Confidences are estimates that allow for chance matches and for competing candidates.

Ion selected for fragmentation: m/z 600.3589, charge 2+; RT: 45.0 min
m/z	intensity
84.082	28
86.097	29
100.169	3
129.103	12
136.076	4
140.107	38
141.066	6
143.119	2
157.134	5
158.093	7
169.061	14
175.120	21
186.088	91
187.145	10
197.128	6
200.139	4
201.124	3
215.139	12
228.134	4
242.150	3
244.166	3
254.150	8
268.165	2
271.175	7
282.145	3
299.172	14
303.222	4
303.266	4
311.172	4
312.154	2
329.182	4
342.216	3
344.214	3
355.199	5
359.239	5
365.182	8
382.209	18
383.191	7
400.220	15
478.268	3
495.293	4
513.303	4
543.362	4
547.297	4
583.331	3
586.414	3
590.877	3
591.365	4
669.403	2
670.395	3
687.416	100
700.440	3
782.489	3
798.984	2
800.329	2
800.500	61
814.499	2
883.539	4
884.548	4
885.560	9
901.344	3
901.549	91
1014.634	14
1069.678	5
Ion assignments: 86.097 -> immonium L/I, 158.093 -> a2, 169.061 -> b2-NH3, 175.120 -> y1, 186.088 -> b2, 187.145 -> internal IT-CO, 197.128 -> internal IT-H2O, 200.139 -> internal NI-CO, 201.124 -> internal LS, 215.139 -> internal IT, 228.134 -> internal NI, 242.150 -> internal GK[Propionyl], 271.175 -> a3, 282.145 -> b3-NH3, 299.172 -> b3, 311.172 -> internal NIT-H2O, 329.182 -> internal NIT, 342.216 -> y2-NH3, 344.214 -> y5²⁺, 359.239 -> y2, 382.209 -> b4-H2O, 383.191 -> b4-NH3, 400.220 -> b4, 495.293 -> b5-H2O, 513.303 -> b5, 543.362 -> y3, 669.403 -> y5-H2O, 670.395 -> y5-NH3, 687.416 -> y5, 782.489 -> y6-H2O, 800.500 -> y6, 883.539 -> y7-H2O, 884.548 -> y7-H2O iso1, 901.549 -> y7, 1014.634 -> y8
Top hit: ANITLSGK[Propionyl]K[Propionyl]R, 90%
Molecular formula: C52H94N16O16 | Precursor error: -0.1 ppm | Matched intensity: 76% | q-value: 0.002 | Taxon: Homo sapiens | Stretches of unproven order: A1-N2, S6-G7

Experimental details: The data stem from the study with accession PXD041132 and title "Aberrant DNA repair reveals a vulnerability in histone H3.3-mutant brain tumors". The sample was taken from Homo sapiens. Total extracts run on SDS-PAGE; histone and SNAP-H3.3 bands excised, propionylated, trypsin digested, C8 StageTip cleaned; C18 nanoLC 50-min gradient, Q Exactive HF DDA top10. Sample conditions: strain: U2OS; material: cells (histone gel bands from total extract). Protein cleavage by trypsin. Fragmentation: HCD; instrument: Q Exactive HF.